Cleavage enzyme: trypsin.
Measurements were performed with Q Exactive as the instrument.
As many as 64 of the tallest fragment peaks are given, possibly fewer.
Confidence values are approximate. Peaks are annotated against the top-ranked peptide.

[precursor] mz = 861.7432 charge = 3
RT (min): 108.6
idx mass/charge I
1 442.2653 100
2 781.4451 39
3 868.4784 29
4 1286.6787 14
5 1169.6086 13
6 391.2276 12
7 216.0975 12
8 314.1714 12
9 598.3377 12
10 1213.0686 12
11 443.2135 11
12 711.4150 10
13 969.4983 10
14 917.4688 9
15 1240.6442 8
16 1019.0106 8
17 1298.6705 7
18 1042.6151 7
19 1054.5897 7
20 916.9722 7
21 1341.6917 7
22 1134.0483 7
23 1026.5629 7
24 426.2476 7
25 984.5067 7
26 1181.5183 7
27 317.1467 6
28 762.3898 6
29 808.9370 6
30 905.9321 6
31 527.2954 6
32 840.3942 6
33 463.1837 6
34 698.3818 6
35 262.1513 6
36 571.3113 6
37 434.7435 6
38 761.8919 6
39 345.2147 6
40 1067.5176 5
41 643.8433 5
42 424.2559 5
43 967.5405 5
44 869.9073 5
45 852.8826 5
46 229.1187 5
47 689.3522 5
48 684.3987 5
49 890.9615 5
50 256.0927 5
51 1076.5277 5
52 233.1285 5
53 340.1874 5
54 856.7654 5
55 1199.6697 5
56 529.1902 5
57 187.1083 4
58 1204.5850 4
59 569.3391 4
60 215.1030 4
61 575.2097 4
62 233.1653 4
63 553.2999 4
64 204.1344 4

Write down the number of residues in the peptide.
Residue count: 25.

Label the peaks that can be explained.
345.2147 y3; 442.2653 y4; 571.3113 y5; 684.3987 y6; 781.4451 y7; 391.2276 y7++; 868.4784 y8; 434.7435 y8++; 967.5405 y9; 1054.5897 y10; 1169.6086 y11; 1240.6442 y12; 1341.6917 y13; 808.9370 y15++; 916.9722 y17++; 1019.0106 y19++; 1076.5277 y20++; 1134.0483 y21++; 1213.0686 y23++; 216.0975 b3; 317.1467 b4; 424.2559 y4-H2O; 553.2999 y5-H2O; 1067.5176 y20-H2O++; 529.1902 b6-H2O; 187.1083 int(SV); 340.1874 int(PLE); 917.4688 y17++ M+1

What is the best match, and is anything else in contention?
SAGTDDGFTDFKTADSVSPLEPPTK (99%)

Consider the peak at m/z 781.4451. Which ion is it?
m/z 781.4451 is due to y7, that is, the last 7 residues (PLEPPTK), charge 1+.